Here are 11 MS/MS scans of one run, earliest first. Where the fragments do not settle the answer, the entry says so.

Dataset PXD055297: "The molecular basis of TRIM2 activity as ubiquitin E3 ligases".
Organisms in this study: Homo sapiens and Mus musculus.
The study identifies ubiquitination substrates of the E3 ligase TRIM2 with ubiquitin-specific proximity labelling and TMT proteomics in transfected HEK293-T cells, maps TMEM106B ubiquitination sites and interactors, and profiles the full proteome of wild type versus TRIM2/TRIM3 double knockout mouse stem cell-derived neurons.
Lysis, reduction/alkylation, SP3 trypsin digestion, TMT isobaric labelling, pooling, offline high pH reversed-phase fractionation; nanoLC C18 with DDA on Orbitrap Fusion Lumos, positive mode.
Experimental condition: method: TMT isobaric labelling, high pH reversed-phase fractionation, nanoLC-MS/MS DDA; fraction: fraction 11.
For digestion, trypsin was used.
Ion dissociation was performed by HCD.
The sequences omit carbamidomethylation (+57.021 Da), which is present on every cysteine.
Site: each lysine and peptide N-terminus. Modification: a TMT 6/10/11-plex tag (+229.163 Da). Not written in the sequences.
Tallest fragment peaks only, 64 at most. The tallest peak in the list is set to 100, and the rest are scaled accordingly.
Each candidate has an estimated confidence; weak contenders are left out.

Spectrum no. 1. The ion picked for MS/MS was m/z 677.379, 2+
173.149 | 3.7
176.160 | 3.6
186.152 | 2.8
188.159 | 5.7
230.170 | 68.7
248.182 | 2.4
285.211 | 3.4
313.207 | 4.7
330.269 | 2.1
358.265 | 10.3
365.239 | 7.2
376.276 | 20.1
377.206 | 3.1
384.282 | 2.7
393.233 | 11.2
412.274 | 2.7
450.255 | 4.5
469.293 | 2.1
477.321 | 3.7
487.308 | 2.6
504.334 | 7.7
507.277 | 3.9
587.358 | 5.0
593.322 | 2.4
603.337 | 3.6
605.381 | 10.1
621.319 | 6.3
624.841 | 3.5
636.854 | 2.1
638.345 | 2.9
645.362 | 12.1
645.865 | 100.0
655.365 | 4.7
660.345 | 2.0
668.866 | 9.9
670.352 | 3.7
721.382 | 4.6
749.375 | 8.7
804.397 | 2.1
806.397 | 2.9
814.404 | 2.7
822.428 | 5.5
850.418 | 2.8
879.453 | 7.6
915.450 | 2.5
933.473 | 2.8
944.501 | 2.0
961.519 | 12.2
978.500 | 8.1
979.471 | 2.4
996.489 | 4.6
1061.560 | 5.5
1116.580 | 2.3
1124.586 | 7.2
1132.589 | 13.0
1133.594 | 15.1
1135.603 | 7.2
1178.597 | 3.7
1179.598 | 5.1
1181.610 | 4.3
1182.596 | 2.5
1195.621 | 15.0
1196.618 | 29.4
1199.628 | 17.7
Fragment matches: 376.276: y1 +K | 504.334: y2 +Q | 605.381: y3 +T | 961.519: y7 | 393.233: b1 +Y | 450.255: b2 +G | 507.277: b3 +G | 621.319: b4 +N | 749.375: b5 +Q | 850.418: b6 +T | 358.265: y1-18 | 487.308: y2-17 | 944.501: y7-17 | 365.239: a1 | 593.322: a4 | 721.382: a5 | 822.428: a6 | 668.866: p-17^2+ | 230.170: tag ion
Possible identities:
1. YGGNQTQK, probability 99%
Share of listed intensity explained: 37%
Protein: Soluble lamin-associated protein of 75 kDa (Fam169a, Q5XG69)
Location: 58-65

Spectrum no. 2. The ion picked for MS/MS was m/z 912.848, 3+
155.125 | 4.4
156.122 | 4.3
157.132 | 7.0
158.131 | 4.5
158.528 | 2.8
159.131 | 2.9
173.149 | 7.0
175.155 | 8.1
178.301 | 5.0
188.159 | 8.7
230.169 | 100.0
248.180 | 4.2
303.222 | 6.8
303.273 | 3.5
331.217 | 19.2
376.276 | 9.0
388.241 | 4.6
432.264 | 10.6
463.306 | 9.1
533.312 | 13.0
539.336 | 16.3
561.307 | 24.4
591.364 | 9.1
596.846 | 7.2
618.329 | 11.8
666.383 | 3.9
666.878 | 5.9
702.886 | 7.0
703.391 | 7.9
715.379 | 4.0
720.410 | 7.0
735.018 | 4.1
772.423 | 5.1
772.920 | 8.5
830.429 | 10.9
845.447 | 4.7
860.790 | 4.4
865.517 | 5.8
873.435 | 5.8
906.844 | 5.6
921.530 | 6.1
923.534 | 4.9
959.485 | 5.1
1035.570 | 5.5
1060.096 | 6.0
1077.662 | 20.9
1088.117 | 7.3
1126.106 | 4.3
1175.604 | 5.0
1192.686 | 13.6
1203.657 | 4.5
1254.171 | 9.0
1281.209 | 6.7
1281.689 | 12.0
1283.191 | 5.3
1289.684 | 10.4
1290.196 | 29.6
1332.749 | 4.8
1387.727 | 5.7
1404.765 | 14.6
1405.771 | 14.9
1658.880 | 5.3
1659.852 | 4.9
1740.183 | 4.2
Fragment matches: 376.276: y1 +K | 463.306: y2 +S | 591.364: y3 +Q | 720.410: y4 +E | 1077.662: y5 +K | 539.336: y5^2+ | 1192.686: y6 +D | 596.846: y6^2+ | 1404.765: y8 +PD | 702.886: y8^2+ | 1088.117: y14^2+ | 331.217: b1 +T | 432.264: b2 +T | 561.307: b3 +E | 618.329: b4 +G | 715.379: b5 +P | 873.435: b7 +SA | 666.383: b9^2+ +TK | 772.423: b11^2+ +PD | 1658.880: b12 +D | 703.391: y4-17 | 1387.727: y8-17 | 923.534: y10-17^2+ | 303.222: a1 | 533.312: a3 | 906.844: p-17^3+ | 230.169: tag ion | 772.920: b11^2+ isotope | 1405.771: y8 isotope
Possible identities:
1. TTEGPSATKPDDKEQSK isolated at M+1, probability 99%
Share of listed intensity explained: 63%
Protein: Microtubule-associated protein 6 (Map6, Q7TSJ2)
Location: 541-557

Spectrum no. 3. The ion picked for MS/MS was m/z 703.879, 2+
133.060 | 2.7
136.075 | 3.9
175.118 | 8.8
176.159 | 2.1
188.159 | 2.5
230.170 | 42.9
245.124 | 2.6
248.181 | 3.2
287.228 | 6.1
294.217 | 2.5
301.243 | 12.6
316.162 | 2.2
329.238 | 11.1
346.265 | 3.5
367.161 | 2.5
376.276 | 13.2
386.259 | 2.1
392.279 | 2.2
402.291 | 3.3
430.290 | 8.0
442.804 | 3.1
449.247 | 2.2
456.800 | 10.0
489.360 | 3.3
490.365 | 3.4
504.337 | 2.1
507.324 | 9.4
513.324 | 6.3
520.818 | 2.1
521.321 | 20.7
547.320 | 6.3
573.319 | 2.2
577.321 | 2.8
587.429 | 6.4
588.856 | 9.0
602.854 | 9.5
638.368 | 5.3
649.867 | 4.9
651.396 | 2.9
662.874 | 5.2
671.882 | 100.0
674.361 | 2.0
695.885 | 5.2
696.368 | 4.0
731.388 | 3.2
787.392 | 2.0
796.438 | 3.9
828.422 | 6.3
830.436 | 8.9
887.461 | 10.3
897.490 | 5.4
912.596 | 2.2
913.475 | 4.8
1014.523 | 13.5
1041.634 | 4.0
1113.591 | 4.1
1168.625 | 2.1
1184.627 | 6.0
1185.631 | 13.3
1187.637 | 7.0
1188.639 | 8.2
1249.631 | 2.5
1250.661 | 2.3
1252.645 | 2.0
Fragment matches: 175.118: y1 +R | 547.320: y5 | 830.436: y8 +PGE | 329.238: b1 +V | 430.290: b2 +T | 577.321: b3 +M[+15.9949] | 731.388: b5 +PG | 245.124: y2-17 | 316.162: y3-17 | 913.475: y9-64 | 1014.523: y10-64 | 513.324: b3-64 | 796.438: b6-64 | 897.490: b7-64 | 301.243: a1 | 402.291: a2 | 671.882: p-64^2+ | 230.170: tag ion
Possible identities:
1. VTM[+15.9949]PGETLASR, probability 75%

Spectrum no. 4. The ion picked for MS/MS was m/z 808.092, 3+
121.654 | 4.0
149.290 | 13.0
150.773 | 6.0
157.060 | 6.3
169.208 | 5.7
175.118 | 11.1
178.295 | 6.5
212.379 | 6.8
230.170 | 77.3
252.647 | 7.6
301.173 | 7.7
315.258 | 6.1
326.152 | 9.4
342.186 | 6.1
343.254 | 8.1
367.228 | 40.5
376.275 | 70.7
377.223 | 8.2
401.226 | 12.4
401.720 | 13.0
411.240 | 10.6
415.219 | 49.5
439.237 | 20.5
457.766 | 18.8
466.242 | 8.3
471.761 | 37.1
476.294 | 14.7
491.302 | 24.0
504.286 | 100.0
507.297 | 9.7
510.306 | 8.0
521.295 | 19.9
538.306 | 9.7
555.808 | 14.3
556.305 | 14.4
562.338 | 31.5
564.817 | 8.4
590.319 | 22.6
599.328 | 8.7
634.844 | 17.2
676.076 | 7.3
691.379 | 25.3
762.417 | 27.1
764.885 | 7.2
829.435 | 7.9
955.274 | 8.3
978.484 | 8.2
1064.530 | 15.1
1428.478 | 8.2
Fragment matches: 376.275: y1 +K | 491.302: y2 +D | 562.338: y3 +A | 691.379: y4 +E | 762.417: y5 +A | 1064.530: y8 +SSQ | 367.228: b1 +H | 504.286: b2 +H | 252.647: b2^2+ | 301.173: b3^2+ +P | 829.435: b5 +PM | 415.219: b5^2+ | 471.761: b6^2+ +L | 521.295: b7^2+ +V | 564.817: b8^2+ +S | 555.808: b8-18^2+ | 634.844: b10-18^2+ | 476.294: a2 | 326.152: int PPM | 342.186: int PML | 439.237: int PPML | 538.306: int PPMLV | 230.170: tag ion | 556.305: b8-18^2+ isotope
Possible identities:
1. HHPPMLVSSAASSQAEADK isolated at M+1, probability 99%
Share of listed intensity explained: 74%
Protein: Triple functional domain protein (Trio, Q0KL02)
Location: 2348-2366

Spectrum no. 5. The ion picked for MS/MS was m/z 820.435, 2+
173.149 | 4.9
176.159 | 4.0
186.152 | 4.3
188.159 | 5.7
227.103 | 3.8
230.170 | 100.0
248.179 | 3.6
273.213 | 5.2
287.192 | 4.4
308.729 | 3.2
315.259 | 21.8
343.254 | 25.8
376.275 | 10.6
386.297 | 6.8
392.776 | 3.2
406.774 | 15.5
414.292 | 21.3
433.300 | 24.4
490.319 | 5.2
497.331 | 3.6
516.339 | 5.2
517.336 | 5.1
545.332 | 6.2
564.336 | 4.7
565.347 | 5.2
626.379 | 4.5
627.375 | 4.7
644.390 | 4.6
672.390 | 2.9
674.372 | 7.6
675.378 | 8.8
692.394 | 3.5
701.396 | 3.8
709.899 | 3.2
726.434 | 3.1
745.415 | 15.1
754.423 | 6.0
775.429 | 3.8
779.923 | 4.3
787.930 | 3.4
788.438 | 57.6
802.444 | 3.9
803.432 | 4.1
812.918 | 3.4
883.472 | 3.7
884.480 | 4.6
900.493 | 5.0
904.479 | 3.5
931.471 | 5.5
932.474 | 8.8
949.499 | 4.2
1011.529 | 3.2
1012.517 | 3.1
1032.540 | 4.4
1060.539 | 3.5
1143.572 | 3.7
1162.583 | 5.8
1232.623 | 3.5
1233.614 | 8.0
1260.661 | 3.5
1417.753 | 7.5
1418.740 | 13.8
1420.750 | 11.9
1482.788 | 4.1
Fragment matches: 376.275: y1 +K | 433.300: y2 +G | 564.336: y3 +M | 692.394: y4 +Q | 949.499: y6 +QE | 343.254: b1 +L | 414.292: b2 +A | 675.378: y4-17 | 803.432: y5-18 | 931.471: y6-18 | 932.474: y6-17 | 1060.539: y7-18 | 497.331: b3-64 | 883.472: b6-64 | 1011.529: b7-64 | 315.259: a1 | 386.297: a2 | 787.930: p-64^2+ | 230.170: tag ion | 788.438: p-64^2+ isotope | 884.480: b6-64 isotope
Possible identities:
1. LAM[+15.9949]EQEQMGK isolated at M+1, probability 98%
Share of listed intensity explained: 59%

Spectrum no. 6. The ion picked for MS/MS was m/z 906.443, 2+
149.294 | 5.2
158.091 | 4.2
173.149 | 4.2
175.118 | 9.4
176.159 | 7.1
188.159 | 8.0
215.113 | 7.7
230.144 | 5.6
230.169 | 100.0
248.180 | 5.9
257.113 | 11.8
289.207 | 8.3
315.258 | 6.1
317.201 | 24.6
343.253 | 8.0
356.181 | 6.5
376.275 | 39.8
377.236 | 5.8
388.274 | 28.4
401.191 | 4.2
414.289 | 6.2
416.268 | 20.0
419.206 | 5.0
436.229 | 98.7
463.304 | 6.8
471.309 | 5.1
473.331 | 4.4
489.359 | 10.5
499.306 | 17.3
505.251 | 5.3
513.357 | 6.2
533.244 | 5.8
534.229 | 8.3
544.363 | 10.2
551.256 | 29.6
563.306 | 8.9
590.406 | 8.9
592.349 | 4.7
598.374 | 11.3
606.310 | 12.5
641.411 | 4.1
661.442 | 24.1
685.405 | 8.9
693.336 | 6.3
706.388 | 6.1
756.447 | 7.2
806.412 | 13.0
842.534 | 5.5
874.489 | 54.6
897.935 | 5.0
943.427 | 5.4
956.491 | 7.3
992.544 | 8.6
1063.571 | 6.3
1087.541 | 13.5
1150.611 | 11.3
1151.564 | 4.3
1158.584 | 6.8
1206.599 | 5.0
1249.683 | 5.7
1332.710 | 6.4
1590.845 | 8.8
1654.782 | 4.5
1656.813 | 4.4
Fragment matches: 376.275: y1 +K | 463.304: y2 +S | 592.349: y3 +E | 706.388: y4 +N | 956.491: y6 +SY | 1206.599: y8 +SY | 377.236: b1 +F | 606.310: b3 +ND | 693.336: b4 +S | 943.427: b6 +YS | 897.935: p-17^2+ | 230.169: tag ion
Possible identities:
1. FNDSYSYNESK, probability 90%
Share of listed intensity explained: 25%
Protein: Ligand-dependent nuclear receptor corepressor-like protein (Lcorl, Q3U285)
Location: 329-339

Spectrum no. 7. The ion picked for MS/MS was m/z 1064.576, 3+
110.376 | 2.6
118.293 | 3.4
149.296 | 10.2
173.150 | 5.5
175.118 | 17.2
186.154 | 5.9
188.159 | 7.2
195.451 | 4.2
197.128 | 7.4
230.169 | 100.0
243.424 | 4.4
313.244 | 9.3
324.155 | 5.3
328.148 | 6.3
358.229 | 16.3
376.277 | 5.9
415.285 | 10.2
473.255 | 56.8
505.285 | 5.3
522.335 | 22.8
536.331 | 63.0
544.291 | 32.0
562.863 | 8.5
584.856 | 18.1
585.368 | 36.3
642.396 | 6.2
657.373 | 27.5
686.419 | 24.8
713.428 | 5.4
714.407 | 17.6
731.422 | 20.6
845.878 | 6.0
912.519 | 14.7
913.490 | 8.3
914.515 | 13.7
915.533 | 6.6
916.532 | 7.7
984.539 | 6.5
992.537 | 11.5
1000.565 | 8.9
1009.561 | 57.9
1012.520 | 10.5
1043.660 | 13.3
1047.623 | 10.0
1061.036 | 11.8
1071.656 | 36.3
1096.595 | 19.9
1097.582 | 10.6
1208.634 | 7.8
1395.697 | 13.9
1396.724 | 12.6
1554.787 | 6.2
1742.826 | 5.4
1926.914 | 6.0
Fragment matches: 175.118: y1 +R | 585.368: y5 | 686.419: y6 +T | 912.519: y8 +PE | 1009.561: y9 +P | 505.285: y9^2+ | 1096.595: y10 +S | 1395.697: y13 +GNQ | 358.229: b1 +Q | 473.255: b2 +D | 544.291: b3 +A | 657.373: b4 +I | 714.407: b5 +G | 1071.656: b6 +K | 536.331: b6^2+ | 584.856: b7^2+ +P | 992.537: y9-17 | 1043.660: a6 | 197.128: int PV | 324.155: int PPE | 328.148: int PET | 415.285: int GK | 230.169: tag ion
Possible identities:
1. QDAIGKPPPSSTSAGNQSPPETPVLTR isolated at M+1, probability 55%
2. QDAIGKPPPSSTSAGN[+0.9840]QSPPETPVLTR, probability 20%
3. QDAIGKPPPSSTSAGNQ[+0.9840]SPPETPVLTR, probability 10%
Protein: Protein kinase C binding protein 1 (Zmynd8, Q80Y82)
Location: 766-792

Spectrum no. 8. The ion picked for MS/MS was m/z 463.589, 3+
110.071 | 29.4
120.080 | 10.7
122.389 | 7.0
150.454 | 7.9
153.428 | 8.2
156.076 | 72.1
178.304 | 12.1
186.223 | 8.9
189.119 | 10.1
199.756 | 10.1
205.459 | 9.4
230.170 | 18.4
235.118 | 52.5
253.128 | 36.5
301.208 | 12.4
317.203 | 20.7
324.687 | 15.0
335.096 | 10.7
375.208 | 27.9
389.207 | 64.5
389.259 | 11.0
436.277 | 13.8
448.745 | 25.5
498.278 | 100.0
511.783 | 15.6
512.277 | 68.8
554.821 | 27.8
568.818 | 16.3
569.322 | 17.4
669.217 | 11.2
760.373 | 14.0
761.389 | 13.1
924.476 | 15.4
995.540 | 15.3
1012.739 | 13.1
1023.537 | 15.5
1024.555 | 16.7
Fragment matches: 156.076: y1 +H | 253.128: y2 +P | 324.687: b3^2+ +FRD | 389.207: b4^2+ +E | 924.476: b5 +F | 1023.537: b6 +V | 512.277: b6^2+ | 568.818: b7^2+ +I | 235.118: y2-18 | 760.373: b4-17 | 110.071: H immonium | 120.080: F immonium | 230.170: tag ion | 569.322: b7^2+ isotope
Possible identities:
1. FRDEFVIPH, probability 99%
Share of listed intensity explained: 52%

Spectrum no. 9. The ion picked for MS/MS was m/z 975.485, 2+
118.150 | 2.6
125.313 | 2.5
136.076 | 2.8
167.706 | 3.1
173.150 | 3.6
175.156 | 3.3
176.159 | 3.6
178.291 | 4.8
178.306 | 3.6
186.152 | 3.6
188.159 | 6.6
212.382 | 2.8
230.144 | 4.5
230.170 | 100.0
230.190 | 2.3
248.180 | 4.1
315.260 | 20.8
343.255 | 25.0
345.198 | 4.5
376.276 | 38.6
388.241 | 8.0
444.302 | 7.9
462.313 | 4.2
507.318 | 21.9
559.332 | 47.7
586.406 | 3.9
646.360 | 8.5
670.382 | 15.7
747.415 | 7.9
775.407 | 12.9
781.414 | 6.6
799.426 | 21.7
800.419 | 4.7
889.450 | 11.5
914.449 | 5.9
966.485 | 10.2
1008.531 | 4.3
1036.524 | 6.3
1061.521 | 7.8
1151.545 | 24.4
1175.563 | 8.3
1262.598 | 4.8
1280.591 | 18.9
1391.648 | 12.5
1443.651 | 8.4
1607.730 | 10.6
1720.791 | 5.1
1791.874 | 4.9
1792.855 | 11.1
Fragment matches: 376.276: y1 +K | 507.318: y2 +M | 670.382: y3 +Y | 799.426: y4 +E | 914.449: y5 +D | 1061.521: y6 +F | 1175.563: y7 +N | 1391.648: y9 +SQ[+0.9840] | 1607.730: y11 +TD | 343.255: b1 +L | 444.302: b2 +T | 559.332: b3 +D | 646.360: b4 +S | 775.407: b5 +Q[+0.9840] | 889.450: b6 +N | 1036.524: b7 +F | 1151.545: b8 +D | 1280.591: b9 +E | 1443.651: b10 +Y | 781.414: y4-18 | 315.260: a1 | 747.415: a5 | 966.485: p-18^2+ | 136.076: Y immonium | 230.170: tag ion
Possible identities:
1. LTDSQ[+0.9840]NFDEYMK, probability 99%
Share of listed intensity explained: 81%
Protein: Fatty acid-binding protein, brain (Fabp7, P51880)
Location: 11-22

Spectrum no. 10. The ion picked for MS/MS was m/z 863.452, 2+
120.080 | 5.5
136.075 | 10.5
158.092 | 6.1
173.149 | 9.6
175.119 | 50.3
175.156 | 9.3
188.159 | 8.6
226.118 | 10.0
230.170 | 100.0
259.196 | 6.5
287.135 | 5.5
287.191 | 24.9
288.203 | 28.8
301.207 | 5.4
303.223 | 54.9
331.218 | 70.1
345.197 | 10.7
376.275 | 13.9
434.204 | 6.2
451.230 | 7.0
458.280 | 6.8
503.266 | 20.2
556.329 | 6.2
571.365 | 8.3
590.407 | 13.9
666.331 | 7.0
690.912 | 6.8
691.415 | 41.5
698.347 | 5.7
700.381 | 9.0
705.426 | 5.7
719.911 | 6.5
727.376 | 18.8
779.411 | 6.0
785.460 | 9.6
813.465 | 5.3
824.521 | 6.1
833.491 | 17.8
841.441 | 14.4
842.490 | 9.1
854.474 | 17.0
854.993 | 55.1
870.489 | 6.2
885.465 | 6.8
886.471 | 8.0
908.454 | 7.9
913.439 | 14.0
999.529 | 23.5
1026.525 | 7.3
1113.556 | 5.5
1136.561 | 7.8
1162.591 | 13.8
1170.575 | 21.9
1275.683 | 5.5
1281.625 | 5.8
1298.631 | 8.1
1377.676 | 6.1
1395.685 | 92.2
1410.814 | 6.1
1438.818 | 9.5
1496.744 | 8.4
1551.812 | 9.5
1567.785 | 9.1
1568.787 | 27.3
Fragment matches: 175.119: y1 +R | 451.230: y3 +FE | 727.376: y5 +YL | 913.439: y7 +GE | 1026.525: y8 +L | 1113.556: y9 +S | 1170.575: y10 +G | 1298.631: y11 +Q | 1395.685: y12 +P | 698.347: y12^2+ | 331.218: b1 +T | 556.329: b3 +PQ | 700.381: b5 +GS | 813.465: b6 +L | 870.489: b7 +G | 999.529: b8 +E | 1162.591: b9 +Y | 1275.683: b10 +L | 158.092: y1-17 | 287.135: y2-17 | 434.204: y3-17 | 1377.676: y12-18 | 303.223: a1 | 842.490: a7 | 226.118: int PQ | 120.080: F immonium | 136.075: Y immonium | 230.170: tag ion
Possible identities:
1. TPQGSLGEYLFER, probability 99%
Share of listed intensity explained: 56%
Protein: Ferritin (Ftl2, Q3ULW5)
Location: 165-177

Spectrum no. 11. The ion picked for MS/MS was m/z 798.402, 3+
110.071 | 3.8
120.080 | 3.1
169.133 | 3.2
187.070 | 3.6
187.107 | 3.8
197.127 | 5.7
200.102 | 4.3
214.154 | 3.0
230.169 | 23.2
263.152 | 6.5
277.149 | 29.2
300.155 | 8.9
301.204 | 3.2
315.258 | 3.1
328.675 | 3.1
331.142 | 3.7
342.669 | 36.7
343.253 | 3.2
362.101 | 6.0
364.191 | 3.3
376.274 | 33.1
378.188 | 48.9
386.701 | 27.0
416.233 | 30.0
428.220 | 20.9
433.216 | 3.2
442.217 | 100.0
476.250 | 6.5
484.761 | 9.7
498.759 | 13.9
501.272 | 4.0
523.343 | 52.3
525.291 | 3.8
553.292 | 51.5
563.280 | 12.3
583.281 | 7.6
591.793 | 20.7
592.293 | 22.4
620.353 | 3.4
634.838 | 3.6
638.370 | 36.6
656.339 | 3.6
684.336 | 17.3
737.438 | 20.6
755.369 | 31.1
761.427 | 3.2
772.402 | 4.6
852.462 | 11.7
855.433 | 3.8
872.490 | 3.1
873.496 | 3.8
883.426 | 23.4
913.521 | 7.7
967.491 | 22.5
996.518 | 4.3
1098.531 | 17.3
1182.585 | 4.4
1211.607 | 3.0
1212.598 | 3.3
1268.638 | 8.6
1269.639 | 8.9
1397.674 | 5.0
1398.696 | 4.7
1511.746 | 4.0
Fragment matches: 376.274: y1 +K | 523.343: y2 +F | 638.370: y3 +D | 737.438: y4 +V | 852.462: y5 +D | 967.491: y6 +D | 1098.531: y7 +M | 1211.607: y8 +L | 1268.638: y9 +G | 1397.674: y10 +E | 855.433: y13^2+ +AQI | 301.204: b1 +A | 416.233: b2 +D | 553.292: b3 +H | 277.149: b3^2+ | 684.336: b4 +M | 342.669: b4^2+ | 755.369: b5 +A | 378.188: b5^2+ | 883.426: b6 +Q | 442.217: b6^2+ | 996.518: b7 +I | 498.759: b7^2+ | 563.280: b8^2+ +E | 1182.585: b9 +G | 591.793: b9^2+ | 620.353: y3-18 | 433.216: b6-18^2+ | 583.281: b9-17^2+ | 656.339: a4 | 187.070: int EG | 200.102: int AQ | 300.155: int IEG | 331.142: int MAQ | 362.101: int MDD | 110.071: H immonium | 120.080: F immonium | 230.169: tag ion | 592.293: b9^2+ isotope | 1269.639: y9 isotope
Possible identities:
1. ADHMAQIEGLMDDVDFK, probability 99%
Share of listed intensity explained: 84%